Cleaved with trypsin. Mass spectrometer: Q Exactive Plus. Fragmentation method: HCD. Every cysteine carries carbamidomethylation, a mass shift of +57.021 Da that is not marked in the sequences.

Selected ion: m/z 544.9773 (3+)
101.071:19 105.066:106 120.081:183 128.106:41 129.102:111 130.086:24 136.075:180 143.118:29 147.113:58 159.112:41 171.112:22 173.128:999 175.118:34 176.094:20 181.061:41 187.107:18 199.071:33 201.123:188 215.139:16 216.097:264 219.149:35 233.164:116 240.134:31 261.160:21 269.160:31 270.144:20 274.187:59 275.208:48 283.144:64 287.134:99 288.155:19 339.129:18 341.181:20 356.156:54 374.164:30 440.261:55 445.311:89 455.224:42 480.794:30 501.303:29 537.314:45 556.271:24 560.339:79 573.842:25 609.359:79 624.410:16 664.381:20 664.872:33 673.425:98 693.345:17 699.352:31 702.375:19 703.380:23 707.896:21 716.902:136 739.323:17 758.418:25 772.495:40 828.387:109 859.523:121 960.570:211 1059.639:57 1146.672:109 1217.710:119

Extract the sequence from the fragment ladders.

Taking the precursor at m/z 544.9773 with its charge of 3+, we get a neutral mass of 1631.910 Da.

The y series goes from the C-terminus, and its starting value is water plus a proton (19.018):
y1 147.113: +128.095 = K
y2 275.208: +128.095 = K
y4 445.311: +170.103 = a gap (could be A + V, or G + L/I, in either order)
y5 560.339: +115.028 = D
y6 673.425: +113.086 = L/I
y7 772.495: +99.070 = V
y8 859.523: +87.028 = S
y9 960.570: +101.047 = T
y10 1059.639: +99.069 = V
y11 1146.672: +87.033 = S
y12 1217.710: +71.038 = A
Beyond the last y ion, up to the whole peptide (MH+): 415.21 = a gap, left open

From a start of one proton (1.007), the b ions read from the N-terminal end:
b2 201.123: +200.116 = a gap (could be L/I + S, or T + V, in either order)
b3 288.155: +87.032 = S

b 288.155 plus y 1217.710 differs from the neutral mass plus two protons by 128.06 = Q

So far the sequence reads <gap 200.116>SQASVTSVLD<gap 170.103>KK, with masses in place of the unread parts. L is written for L/I.

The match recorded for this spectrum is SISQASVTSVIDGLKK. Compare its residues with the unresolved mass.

200.116: SI, 200.116 by calculation
170.103: GL, 170.106 by calculation
Whole peptide: calculated 1631.909 Da, measured 1631.910.

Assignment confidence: secure, 99%
Assignments: 101.07 immonium Q; 129.10 y1-H2O; 130.09 y1-NH3; 143.12 internal-GL-CO; 147.11 y1; 159.11 internal-SV-CO; 171.11 internal-GL; 173.13 a2; 187.11 internal-SV; 201.12 b2; 216.10 internal-SQ; 270.14 b3-H2O; 275.21 y2; 287.13 internal-SQA; 288.16 b3; 374.16 internal-SQAS; 445.31 y4; 480.79 y9²⁺; 556.27 b6-H2O; 560.34 y5; 573.84 y11²⁺; 609.36 y12²⁺; 664.38 y13-H2O²⁺; 664.87 y13-NH3²⁺; 673.43 y6; 707.90 y14-H2O²⁺; 716.90 y14²⁺; 772.50 y7; 859.52 y8; 960.57 y9; 1059.64 y10; 1146.67 y11; 1217.71 y12